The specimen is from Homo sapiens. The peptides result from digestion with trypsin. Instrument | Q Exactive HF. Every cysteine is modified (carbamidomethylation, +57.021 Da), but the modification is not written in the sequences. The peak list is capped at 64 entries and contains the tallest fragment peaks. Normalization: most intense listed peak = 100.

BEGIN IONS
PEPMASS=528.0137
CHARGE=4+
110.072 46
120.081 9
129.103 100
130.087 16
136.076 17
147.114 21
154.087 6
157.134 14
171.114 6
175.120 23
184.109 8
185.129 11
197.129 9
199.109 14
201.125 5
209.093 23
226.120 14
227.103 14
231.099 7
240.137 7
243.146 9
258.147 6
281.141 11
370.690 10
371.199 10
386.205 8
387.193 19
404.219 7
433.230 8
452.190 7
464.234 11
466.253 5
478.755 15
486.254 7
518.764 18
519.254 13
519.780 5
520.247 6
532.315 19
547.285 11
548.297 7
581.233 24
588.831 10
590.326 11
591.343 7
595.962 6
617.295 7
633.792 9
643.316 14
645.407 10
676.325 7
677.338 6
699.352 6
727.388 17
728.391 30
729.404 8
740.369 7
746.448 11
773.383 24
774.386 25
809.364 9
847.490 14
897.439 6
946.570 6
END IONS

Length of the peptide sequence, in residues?
Residues: 17.

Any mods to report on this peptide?
Yes. Present: oxidation on M6.

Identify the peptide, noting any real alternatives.
NKQYDM(ox)HTEVTTLKQEK, almost certain

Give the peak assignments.
y1: 147.114
y3: 404.219
y4: 532.315
y5: 645.407
y6: 746.448
y7: 847.490
y8: 946.570
y10(2+): 588.831
b2: 243.146
b3: 371.199
y1-18: 129.103
y1-17: 130.087
y2-18: 258.147
y3-18: 386.205
y3-17: 387.193
y6-17: 729.404
b2-17: 226.120
Imm-H: 110.072
Imm-Y: 136.076